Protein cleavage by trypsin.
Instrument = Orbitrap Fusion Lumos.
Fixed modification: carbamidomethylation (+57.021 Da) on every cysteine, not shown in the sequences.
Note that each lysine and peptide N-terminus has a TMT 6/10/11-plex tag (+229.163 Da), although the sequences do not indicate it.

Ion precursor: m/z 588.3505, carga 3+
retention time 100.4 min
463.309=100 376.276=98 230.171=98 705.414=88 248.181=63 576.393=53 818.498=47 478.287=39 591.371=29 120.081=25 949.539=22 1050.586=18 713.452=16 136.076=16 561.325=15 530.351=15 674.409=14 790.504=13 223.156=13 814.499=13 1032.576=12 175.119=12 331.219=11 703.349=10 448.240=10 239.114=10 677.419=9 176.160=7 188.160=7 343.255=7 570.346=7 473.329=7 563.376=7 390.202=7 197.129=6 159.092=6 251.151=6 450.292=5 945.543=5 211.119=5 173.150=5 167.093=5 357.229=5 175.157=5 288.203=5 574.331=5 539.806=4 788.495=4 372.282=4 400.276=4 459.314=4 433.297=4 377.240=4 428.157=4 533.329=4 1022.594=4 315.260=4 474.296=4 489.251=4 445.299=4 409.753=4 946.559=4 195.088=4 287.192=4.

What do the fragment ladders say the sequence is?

The precursor m/z of 588.3505 at charge 3+ translates to a neutral mass of 1762.030 Da.

From a start of water plus a proton (19.018), the y ions read from the C-terminal end:
y1 376.276: +357.258 = K(+229.16)
y2 463.309: +87.033 = S
y3 576.393: +113.084 = L/I
y4 713.452: +137.059 = H
y5 814.499: +101.047 = T
y6 945.543: +131.044 = M
Delta (MH+ - last y): 817.49 = a stretch that the mass alone does not identify

b-ion series, N-terminus onward, starting at 1.007 (a proton):
b1 331.219: +330.212 = T with the terminal +229.16
b2 478.287: +147.068 = F
b3 591.371: +113.084 = L/I
b4 705.414: +114.043 = N
b5 818.498: +113.084 = L/I
b6 949.539: +131.041 = M
b7 1050.586: +101.047 = T

Peptide match TFINLMTHISK; calc. mass 1762.022 Da. Caveat: nothing in these steps tells L from I.

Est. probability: 0.99
Fragment matches: {"376.276": "y1", "463.309": "y2", "576.393": "y3", "713.452": "y4", "357.229": "y4++", "814.499": "y5", "945.543": "y6", "331.219": "b1", "478.287": "b2", "591.371": "b3", "705.414": "b4", "818.498": "b5", "949.539": "b6", "1050.586": "b7", "445.299": "y2-H2O", "223.156": "y2-H2O++", "1032.576": "b7-H2O", "450.292": "a2", "563.376": "a3", "677.419": "a4", "790.504": "a5", "1022.594": "a7", "211.119": "int. TH-CO", "239.114": "int. TH", "251.151": "int. HI", "120.081": "F immonium", "230.171": "intact tag"}